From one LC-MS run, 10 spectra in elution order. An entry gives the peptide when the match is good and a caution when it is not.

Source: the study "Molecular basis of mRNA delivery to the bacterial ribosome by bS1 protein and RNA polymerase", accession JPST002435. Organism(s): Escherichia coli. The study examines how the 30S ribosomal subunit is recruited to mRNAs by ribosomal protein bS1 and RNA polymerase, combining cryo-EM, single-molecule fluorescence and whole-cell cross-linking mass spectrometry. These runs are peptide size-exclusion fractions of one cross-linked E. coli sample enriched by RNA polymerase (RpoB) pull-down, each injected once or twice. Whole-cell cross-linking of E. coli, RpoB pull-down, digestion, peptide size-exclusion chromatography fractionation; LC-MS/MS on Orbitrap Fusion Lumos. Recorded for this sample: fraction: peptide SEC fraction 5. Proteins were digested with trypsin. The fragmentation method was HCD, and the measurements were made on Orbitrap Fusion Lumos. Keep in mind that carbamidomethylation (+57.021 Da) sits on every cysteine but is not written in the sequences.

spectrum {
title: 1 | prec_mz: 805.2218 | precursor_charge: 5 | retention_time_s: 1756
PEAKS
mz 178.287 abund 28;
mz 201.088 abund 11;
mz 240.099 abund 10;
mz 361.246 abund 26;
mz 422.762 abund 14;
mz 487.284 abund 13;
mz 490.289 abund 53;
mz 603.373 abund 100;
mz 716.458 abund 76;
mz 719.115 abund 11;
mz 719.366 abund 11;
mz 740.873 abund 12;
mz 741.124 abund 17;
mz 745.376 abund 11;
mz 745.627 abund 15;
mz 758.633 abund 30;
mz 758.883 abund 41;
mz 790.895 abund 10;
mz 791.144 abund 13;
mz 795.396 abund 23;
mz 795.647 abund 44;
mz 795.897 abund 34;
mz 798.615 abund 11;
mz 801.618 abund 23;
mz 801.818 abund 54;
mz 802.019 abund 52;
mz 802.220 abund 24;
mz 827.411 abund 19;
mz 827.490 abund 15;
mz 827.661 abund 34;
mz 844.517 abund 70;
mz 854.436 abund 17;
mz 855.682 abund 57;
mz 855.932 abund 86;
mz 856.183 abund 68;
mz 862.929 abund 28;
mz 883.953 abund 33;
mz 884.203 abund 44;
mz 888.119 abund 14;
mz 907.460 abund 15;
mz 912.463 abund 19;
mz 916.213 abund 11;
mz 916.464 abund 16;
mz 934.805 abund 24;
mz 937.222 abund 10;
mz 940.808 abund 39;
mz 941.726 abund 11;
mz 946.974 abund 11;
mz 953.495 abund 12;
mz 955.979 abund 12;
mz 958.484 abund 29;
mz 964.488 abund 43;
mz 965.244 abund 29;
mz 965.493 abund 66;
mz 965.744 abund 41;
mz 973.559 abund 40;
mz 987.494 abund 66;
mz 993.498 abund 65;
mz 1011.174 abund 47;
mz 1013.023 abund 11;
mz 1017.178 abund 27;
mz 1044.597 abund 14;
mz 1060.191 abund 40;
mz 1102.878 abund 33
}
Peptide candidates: {"VKESLEQRPDVEQADVSITEAHVTGTASAEQLIETIK": "probable, 90%"}
Explained peaks: 201.088 [internal-EA] | 361.246 [y3] | 422.762 [y7(2+)] | 487.284 [y8(2+)] | 490.289 [y4] | 603.373 [y5] | 716.458 [y6] | 801.618 [precursor-H2O(5+)] | 801.818 [precursor-NH3(5+)] | 802.019 [precursor-NH3(5+) M+1] | 802.220 [precursor-NH3(5+) M+2] | 827.490 [y7-NH3] | 844.517 [y7] | 854.436 [b23(3+)] | 862.929 [b15(2+)] | 888.119 [b24(3+)] | 912.463 [b16(2+)] | 940.808 [b26(3+)] | 946.974 [b17-H2O(2+)] | 955.979 [b17(2+)] | 964.488 [b27(3+)] | 973.559 [y8] | 993.498 [b28(3+)] | 1017.178 [b29(3+)] | 1044.597 [y9] | 1060.191 [b30(3+)] | 1102.878 [b31(3+)]

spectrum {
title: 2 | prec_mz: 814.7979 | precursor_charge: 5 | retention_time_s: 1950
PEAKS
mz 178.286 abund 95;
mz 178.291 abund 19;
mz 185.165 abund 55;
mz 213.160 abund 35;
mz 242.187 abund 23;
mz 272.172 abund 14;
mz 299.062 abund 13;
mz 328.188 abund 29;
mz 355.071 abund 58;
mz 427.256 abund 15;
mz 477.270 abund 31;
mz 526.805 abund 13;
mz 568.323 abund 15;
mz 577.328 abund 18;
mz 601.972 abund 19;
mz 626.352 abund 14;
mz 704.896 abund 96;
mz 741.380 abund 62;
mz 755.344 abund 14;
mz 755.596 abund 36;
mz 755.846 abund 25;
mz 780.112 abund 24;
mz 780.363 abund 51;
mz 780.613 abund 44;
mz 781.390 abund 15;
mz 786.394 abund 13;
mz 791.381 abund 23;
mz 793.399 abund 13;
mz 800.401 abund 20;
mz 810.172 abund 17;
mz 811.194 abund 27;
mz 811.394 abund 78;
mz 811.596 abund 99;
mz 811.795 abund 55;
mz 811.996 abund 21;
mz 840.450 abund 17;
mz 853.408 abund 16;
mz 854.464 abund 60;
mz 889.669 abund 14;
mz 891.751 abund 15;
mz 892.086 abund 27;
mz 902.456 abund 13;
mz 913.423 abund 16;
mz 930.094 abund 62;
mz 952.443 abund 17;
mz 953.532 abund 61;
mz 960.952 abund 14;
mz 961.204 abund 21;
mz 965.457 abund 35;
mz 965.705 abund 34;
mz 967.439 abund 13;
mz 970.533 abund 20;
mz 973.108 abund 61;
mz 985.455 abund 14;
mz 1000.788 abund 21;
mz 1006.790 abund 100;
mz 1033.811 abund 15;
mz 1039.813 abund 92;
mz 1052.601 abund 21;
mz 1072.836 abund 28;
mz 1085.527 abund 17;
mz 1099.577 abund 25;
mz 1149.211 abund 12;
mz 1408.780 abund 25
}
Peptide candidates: {"LVDVAQDLVVTEDDCGTHEGIM(+15.99)M(+15.99)TPVIEGGDVKEPLR": "probable, 90%"}
Explained peaks: 185.165 [a2] | 213.160 [b2] | 328.188 [b3] | 427.256 [b4] | 601.972 [y16(3+)] | 626.352 [b6] | 704.896 [y13(2+)] | 741.380 [b7] | 811.194 [precursor-H2O(5+)] | 811.394 [precursor-NH3(5+)] | 811.596 [precursor-NH3(5+) M+1] | 811.795 [precursor-NH3(5+) M+2] | 811.996 [precursor-NH3(5+) M+3] | 853.408 [y23(3+)] | 854.464 [b8] | 891.751 [y24(3+)] | 892.086 [y24(3+) M+1] | 902.456 [y16(2+)] | 930.094 [y25(3+)] | 953.532 [b9] | 970.533 [y9] | 973.108 [y26(3+)] | 1006.790 [y27(3+)] | 1039.813 [y28(3+)] | 1052.601 [b10] | 1072.836 [y29(3+)] | 1099.577 [y10] | 1408.780 [y13]

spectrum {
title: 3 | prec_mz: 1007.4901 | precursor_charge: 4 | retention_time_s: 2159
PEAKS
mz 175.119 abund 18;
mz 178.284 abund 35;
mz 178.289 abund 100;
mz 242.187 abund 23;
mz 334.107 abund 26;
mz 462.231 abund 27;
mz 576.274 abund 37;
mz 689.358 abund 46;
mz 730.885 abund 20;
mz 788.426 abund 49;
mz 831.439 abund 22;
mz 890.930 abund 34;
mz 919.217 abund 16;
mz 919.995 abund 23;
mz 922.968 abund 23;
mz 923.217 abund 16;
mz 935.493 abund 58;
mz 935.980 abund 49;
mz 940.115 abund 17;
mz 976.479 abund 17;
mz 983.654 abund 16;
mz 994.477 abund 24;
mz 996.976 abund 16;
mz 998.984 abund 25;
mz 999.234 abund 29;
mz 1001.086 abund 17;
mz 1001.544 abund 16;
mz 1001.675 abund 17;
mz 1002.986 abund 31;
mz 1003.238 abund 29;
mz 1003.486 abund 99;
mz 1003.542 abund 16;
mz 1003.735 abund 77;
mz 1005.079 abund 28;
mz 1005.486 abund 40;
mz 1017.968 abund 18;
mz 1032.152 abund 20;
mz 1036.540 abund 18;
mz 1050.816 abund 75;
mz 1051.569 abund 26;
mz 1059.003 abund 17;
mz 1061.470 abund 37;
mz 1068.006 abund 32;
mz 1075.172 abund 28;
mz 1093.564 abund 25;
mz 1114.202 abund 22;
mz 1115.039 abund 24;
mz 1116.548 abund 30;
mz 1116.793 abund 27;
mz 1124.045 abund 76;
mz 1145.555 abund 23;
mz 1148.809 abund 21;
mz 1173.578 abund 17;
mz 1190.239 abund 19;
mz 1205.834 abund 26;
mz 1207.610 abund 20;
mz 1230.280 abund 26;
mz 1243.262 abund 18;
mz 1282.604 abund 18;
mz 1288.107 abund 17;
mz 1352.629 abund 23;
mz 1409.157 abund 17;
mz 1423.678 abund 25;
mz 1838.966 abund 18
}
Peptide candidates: {"EAPEGTVKDIKEQEVYMGEIPLM(+15.99)TDNGTFVINGTER": "probable, 90%"}
Explained peaks: 175.119 [y1] | 462.231 [y4] | 576.274 [y5] | 689.358 [y6] | 788.426 [y7] | 890.930 [y16(2+)] | 935.493 [y8] | 994.477 [b18-NH3(2+)] | 1002.986 [b18(2+)] | 1003.238 [precursor-NH3(4+)] | 1003.486 [y18-NH3(2+)] | 1036.540 [y9] | 1093.564 [y10] | 1115.039 [b20-H2O(2+)] | 1124.045 [b20(2+)] | 1207.610 [y11] | 1423.678 [y13]

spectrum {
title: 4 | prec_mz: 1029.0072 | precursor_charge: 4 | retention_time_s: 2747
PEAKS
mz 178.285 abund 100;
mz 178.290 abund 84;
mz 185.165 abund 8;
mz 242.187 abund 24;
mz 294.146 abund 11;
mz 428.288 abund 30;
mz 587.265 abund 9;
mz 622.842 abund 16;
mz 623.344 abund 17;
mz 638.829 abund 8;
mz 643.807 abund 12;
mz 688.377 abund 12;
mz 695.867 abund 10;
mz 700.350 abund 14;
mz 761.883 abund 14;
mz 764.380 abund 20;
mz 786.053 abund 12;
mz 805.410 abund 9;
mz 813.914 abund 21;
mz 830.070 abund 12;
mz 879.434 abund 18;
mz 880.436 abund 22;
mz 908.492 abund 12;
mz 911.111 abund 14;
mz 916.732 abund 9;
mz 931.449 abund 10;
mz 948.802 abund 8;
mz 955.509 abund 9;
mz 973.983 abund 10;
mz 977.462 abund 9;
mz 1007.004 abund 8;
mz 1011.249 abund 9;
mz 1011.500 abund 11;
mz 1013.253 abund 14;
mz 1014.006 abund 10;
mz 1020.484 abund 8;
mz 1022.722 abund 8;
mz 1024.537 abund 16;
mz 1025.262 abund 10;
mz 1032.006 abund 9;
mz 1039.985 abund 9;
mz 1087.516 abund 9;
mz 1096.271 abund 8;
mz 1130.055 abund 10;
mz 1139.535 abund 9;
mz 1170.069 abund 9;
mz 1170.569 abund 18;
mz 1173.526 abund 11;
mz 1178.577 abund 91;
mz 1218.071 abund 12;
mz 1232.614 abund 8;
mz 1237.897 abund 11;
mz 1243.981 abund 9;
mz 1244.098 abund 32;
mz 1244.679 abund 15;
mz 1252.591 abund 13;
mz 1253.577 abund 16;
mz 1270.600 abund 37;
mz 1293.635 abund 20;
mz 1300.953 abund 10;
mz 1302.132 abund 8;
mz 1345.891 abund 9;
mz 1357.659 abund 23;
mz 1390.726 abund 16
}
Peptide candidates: {"TGDVDGKPAAGGM(+15.99)LLQVMPAQNAQQDDFDHLATLTETIK": "uncertain, 60%"}
Explained peaks: 242.187 [y2-H2O] | 587.265 [b13(2+)] | 643.807 [b14(2+)] | 700.350 [b15(2+)] | 764.380 [b16(2+)] | 786.053 [y21(3+)] | 813.914 [b17(2+)] | 879.434 [b18(2+)] | 1130.055 [y20(2+)] | 1170.069 [y21-NH3(2+)] | 1170.569 [y21-NH3(2+) M+1] | 1173.526 [b13] | 1178.577 [y21(2+)] | 1244.098 [y22(2+)] | 1293.635 [y23(2+)] | 1357.659 [y24(2+)]

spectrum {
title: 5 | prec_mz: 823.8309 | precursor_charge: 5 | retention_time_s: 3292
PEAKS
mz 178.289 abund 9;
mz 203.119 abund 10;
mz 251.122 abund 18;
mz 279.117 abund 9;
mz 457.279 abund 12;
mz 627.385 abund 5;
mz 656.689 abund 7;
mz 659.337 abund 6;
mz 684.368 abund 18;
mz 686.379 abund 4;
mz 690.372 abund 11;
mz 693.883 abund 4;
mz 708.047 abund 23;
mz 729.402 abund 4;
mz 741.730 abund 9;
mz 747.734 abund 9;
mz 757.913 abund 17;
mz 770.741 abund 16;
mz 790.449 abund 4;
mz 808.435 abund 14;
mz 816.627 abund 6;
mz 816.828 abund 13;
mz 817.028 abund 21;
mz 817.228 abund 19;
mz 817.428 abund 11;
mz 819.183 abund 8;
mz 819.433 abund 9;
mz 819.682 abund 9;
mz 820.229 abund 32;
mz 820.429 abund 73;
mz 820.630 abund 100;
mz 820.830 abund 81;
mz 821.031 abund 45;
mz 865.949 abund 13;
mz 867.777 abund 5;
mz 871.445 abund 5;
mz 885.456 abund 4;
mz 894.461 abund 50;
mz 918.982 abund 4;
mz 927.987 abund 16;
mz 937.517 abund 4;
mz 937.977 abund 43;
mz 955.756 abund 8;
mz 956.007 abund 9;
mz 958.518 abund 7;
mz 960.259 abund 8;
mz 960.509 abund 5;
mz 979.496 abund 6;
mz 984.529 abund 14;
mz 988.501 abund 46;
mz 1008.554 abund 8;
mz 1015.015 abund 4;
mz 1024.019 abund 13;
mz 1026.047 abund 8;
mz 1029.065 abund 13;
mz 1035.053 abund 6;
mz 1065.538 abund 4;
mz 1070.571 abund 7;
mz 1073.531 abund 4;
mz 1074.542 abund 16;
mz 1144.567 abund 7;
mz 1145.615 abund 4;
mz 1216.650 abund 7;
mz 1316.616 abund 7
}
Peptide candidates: {"FMAQMLTHIAGDKPVTILTATSGDTGAAVAHAFYGLPNVK": "secure, 99%"}
Explained peaks: 251.122 [a2] | 279.117 [b2] | 457.279 [y4] | 627.385 [y6] | 656.689 [b18(3+)] | 659.337 [y20(3+)] | 690.372 [b19(3+)] | 693.883 [y13(2+)] | 729.402 [y14(2+)] | 747.734 [b21(3+)] | 757.913 [y15(2+)] | 790.449 [y7] | 808.435 [y16(2+)] | 820.229 [precursor-H2O(5+)] | 820.429 [precursor-NH3(5+)] | 820.630 [precursor-NH3(5+) M+1] | 820.830 [precursor-NH3(5+) M+2] | 821.031 [precursor-NH3(5+) M+3] | 865.949 [y17(2+)] | 867.777 [b25(3+)] | 871.445 [b16(2+)] | 885.456 [y18-H2O(2+)] | 894.461 [y18(2+)] | 918.982 [b17-H2O(2+)] | 927.987 [b17(2+)] | 937.517 [y8] | 937.977 [y19(2+)] | 979.496 [y20-H2O(2+)] | 984.529 [b18(2+)] | 988.501 [y20(2+)] | 1008.554 [y9] | 1015.015 [y21-H2O(2+)] | 1024.019 [y21(2+)] | 1026.047 [b19-H2O(2+)] | 1035.053 [b19(2+)] | 1065.538 [y22-H2O(2+)] | 1070.571 [b20(2+)] | 1073.531 [b9] | 1074.542 [y22(2+)] | 1144.567 [b10] | 1145.615 [y10] | 1216.650 [y11] | 1316.616 [b12]

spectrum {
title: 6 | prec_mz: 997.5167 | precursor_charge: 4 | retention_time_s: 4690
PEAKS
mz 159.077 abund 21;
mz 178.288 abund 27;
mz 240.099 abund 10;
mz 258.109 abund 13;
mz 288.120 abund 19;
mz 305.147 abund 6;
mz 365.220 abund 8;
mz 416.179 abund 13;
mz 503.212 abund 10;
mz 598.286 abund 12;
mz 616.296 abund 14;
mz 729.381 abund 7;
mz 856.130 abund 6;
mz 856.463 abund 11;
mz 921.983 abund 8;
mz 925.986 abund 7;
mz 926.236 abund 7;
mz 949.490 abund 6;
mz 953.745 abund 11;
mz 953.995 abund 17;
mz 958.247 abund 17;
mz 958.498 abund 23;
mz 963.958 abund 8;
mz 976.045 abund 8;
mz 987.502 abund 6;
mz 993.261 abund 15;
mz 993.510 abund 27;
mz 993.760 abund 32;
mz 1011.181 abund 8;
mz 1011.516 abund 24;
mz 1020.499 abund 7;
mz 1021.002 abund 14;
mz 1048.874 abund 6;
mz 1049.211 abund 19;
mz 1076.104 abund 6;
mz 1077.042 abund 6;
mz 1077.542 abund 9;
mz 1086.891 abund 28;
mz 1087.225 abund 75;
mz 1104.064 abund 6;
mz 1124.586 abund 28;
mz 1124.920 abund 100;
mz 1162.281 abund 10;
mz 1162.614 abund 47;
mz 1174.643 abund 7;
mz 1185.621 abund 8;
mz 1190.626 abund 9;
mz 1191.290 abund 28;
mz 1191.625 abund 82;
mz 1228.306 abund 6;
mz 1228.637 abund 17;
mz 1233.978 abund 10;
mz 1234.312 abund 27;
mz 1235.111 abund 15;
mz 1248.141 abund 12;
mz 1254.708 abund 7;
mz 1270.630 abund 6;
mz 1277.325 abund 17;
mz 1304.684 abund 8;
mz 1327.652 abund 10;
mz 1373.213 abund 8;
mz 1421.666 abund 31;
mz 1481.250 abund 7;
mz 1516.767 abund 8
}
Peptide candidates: {"SAEQSLINLATDHLDLLLIHRPDPLMDADEVADAFK": "probable, 90%"}
Explained peaks: 159.077 [b2] | 258.109 [internal-ADA] | 288.120 [b3] | 365.220 [y3] | 416.179 [b4] | 503.212 [b5] | 598.286 [b6-H2O] | 616.296 [b6] | 729.381 [b7] | 856.130 [b23(3+)] | 856.463 [b23(3+) M+1] | 963.958 [y17(2+)] | 987.502 [y26(3+)] | 993.261 [precursor-NH3(4+)] | 993.510 [precursor-NH3(4+) M+1] | 993.760 [precursor-NH3(4+) M+2] | 1011.181 [y27(3+)] | 1011.516 [y27(3+) M+1] | 1020.499 [y18(2+)] | 1021.002 [y18(2+) M+1] | 1048.874 [y28(3+)] | 1049.211 [y28(3+) M+1] | 1077.042 [y19(2+)] | 1077.542 [y19(2+) M+1] | 1086.891 [y29(3+)] | 1087.225 [y29(3+) M+1] | 1124.586 [y30(3+)] | 1124.920 [y30(3+) M+1] | 1162.281 [y31(3+)] | 1191.290 [y32(3+)] | 1191.625 [y32(3+) M+1] | 1233.978 [y33(3+)] | 1234.312 [y33(3+) M+1] | 1421.666 [y13]

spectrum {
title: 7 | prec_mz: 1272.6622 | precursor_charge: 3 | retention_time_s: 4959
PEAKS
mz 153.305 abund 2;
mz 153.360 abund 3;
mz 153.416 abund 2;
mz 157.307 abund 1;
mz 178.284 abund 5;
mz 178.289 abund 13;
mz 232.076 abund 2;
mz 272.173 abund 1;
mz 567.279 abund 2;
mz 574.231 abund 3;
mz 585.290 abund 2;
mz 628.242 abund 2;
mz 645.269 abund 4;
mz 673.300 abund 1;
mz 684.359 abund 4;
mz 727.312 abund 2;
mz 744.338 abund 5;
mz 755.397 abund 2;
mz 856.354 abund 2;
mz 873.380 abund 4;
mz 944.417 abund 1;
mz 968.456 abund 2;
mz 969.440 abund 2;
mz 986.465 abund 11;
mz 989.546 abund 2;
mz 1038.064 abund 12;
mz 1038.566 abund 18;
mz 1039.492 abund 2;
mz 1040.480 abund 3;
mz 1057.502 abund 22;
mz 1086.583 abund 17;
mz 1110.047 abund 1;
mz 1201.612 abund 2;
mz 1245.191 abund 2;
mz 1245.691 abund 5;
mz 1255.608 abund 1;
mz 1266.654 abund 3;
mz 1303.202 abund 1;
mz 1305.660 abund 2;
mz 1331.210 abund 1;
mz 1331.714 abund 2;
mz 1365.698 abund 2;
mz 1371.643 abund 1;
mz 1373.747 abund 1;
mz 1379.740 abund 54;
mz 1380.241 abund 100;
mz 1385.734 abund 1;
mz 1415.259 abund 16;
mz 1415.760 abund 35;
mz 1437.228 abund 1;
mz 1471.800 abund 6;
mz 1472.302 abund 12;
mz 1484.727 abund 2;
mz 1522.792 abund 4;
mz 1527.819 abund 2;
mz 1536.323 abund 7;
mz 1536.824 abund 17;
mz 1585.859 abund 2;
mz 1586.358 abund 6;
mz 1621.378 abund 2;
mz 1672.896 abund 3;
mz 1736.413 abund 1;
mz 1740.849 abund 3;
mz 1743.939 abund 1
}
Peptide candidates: {"ACLNDAVELAPGDTTLVPTGLAIHIADPSLAAMMLPR at M+1": "probable, 90%"}
Explained peaks: 232.076 [b2] | 272.173 [y2] | 574.231 [b5] | 585.290 [internal-PGDTTL] | 628.242 [b6-NH3] | 645.269 [b6] | 684.359 [y13-H2O(2+)] | 727.312 [b7-NH3] | 744.338 [b7] | 856.354 [b8-NH3] | 873.380 [b8] | 968.456 [b9-H2O] | 969.440 [b9-NH3] | 986.465 [b9] | 1038.064 [y20(2+)] | 1038.566 [y20(2+) M+1] | 1039.492 [b10-H2O] | 1040.480 [b10-NH3] | 1057.502 [b10] | 1086.583 [y10] | 1201.612 [y11] | 1245.191 [y24(2+)] | 1245.691 [y24(2+) M+1] | 1266.654 [precursor-NH3(3+)] | 1331.210 [y26(2+)] | 1331.714 [y26(2+) M+1] | 1379.740 [y27(2+)] | 1380.241 [y27(2+) M+1] | 1385.734 [y13] | 1415.259 [y28(2+)] | 1415.760 [y28(2+) M+1] | 1471.800 [y29(2+)] | 1472.302 [y29(2+) M+1] | 1522.792 [y14] | 1527.819 [y30-NH3(2+)] | 1536.323 [y30(2+)] | 1536.824 [y30(2+) M+1] | 1585.859 [y31(2+)] | 1586.358 [y31(2+) M+1] | 1621.378 [y32(2+)] | 1740.849 [b17]

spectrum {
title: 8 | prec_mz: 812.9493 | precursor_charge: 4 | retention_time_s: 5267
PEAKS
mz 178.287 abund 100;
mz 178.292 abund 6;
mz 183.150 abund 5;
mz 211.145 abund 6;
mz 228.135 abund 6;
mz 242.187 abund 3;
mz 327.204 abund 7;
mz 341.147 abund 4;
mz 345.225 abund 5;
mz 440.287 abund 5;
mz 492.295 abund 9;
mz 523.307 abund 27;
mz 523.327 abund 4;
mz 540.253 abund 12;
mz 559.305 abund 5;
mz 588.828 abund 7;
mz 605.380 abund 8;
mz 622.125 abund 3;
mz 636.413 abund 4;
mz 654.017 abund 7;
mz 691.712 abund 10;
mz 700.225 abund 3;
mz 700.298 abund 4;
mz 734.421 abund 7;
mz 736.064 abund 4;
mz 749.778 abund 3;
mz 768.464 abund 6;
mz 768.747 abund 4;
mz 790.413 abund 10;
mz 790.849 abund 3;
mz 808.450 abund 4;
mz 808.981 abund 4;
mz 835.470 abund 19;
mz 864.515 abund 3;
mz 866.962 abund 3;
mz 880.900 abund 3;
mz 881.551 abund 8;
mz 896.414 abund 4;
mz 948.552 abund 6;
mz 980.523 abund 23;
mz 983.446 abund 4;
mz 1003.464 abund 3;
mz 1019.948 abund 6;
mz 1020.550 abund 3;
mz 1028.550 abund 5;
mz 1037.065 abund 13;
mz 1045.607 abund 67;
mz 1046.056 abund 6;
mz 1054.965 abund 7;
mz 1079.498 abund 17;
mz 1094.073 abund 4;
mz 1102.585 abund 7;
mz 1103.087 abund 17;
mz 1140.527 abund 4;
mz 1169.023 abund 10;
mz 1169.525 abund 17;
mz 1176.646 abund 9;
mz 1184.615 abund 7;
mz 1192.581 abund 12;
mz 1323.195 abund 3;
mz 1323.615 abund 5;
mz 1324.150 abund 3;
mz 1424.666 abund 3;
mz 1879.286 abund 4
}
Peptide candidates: {"LNVLTLNLPPLRDCPQDIMPLTELFVAR": "secure, 99%"}
Explained peaks: 183.150 [internal-LP-CO] | 211.145 [internal-LP] | 228.135 [b2] | 327.204 [b3] | 341.147 [internal-PQD] | 345.225 [y3] | 440.287 [b4] | 492.295 [y4] | 523.307 [y9(2+)] | 523.327 [b5-H2O] | 588.828 [y10(2+)] | 605.380 [y5] | 636.413 [b6-H2O] | 734.421 [y6] | 768.464 [b7] | 808.450 [precursor-H2O(4+)] | 835.470 [y7] | 864.515 [b8-NH3] | 881.551 [b8] | 948.552 [y8] | 980.523 [b17(2+)] | 1028.550 [b18-NH3(2+)] | 1037.065 [b18(2+)] | 1045.607 [y9] | 1094.073 [b19-NH3(2+)] | 1102.585 [b19(2+)] | 1103.087 [b19(2+) M+1] | 1176.646 [y10] | 1184.615 [y20(2+)]

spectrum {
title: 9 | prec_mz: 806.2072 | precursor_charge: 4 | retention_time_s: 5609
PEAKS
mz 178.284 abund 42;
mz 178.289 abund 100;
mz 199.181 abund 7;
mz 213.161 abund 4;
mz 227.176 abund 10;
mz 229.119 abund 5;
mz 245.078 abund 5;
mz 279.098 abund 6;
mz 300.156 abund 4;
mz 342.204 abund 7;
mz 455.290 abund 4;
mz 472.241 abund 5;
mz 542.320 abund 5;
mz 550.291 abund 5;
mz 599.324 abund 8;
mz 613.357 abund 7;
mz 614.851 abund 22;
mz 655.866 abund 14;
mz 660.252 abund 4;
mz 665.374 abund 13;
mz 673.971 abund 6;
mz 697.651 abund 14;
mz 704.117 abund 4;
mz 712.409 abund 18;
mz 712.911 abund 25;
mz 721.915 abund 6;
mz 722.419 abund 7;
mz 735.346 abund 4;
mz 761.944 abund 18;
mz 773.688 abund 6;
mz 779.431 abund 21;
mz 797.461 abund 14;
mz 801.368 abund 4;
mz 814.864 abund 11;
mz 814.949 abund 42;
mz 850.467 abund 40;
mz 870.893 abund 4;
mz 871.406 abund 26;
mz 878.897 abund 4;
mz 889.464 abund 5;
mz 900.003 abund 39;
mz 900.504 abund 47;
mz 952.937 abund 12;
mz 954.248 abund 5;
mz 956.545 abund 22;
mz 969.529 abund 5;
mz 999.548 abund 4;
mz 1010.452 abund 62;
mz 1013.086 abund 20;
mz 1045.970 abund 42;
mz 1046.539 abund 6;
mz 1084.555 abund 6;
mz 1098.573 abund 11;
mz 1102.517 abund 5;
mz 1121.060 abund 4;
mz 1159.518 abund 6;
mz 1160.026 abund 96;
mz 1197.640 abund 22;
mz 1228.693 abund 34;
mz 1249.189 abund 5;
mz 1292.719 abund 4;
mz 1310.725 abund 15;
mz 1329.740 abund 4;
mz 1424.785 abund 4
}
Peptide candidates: {"IIDLSAIQDEVILVAADLTPSETAQLNLKK": "secure, 99%"}
Explained peaks: 199.181 [a2] | 227.176 [b2] | 300.156 [internal-ADL] | 342.204 [b3] | 455.290 [b4] | 542.320 [b5] | 613.357 [b6] | 614.851 [y11(2+)] | 665.374 [y12(2+)] | 712.911 [y13-H2O(2+)] | 721.915 [y13(2+)] | 722.419 [y13(2+) M+1] | 779.431 [y14(2+)] | 814.949 [y15(2+)] | 850.467 [y16(2+)] | 900.003 [y17(2+)] | 900.504 [y17(2+) M+1] | 956.545 [y18(2+)] | 969.529 [b9] | 1013.086 [y19(2+)] | 1098.573 [b10] | 1197.640 [b11] | 1228.693 [y11] | 1292.719 [b12-H2O] | 1310.725 [b12] | 1329.740 [y12]

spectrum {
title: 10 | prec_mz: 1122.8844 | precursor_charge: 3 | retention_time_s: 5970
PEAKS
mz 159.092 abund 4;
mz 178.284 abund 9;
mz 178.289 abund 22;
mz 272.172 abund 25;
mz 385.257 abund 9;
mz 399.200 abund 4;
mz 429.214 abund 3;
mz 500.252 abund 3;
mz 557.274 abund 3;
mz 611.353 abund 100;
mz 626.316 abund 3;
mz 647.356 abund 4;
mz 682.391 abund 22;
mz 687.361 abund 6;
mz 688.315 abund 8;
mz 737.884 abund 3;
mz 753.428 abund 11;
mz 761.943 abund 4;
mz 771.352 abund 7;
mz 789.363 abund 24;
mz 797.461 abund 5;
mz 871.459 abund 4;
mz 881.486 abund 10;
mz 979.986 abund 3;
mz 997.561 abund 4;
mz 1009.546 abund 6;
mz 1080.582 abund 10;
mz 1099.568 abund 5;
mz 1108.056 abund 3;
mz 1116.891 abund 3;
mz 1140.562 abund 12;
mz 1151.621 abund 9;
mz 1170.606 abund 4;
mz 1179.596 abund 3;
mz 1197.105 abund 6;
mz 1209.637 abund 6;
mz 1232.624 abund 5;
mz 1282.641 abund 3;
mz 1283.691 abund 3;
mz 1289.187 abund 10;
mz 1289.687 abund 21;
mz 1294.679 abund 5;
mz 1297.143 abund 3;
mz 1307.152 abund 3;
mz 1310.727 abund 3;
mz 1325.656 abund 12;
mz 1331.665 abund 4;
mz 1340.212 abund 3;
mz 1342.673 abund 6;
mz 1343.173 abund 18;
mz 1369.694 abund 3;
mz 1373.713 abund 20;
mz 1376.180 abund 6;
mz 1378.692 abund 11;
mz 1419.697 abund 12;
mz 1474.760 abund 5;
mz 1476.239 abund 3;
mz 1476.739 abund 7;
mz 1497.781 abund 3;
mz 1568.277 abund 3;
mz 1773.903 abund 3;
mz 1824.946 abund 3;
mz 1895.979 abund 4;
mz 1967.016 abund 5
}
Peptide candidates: {"AESGALSTGEAIGTGMSILVMVVQSWEDESRR": "probable, 90%"}
Explained peaks: 159.092 [imm W] | 1116.891 [precursor-H2O(3+)] | 1140.562 [y20(2+)] | 1197.105 [y21(2+)] | 1232.624 [y22(2+)] | 1297.143 [y23(2+)] | 1325.656 [y24(2+)] | 1376.180 [y25(2+)] | 1419.697 [y26(2+)] | 1476.239 [y27(2+)] | 1476.739 [y27(2+) M+1]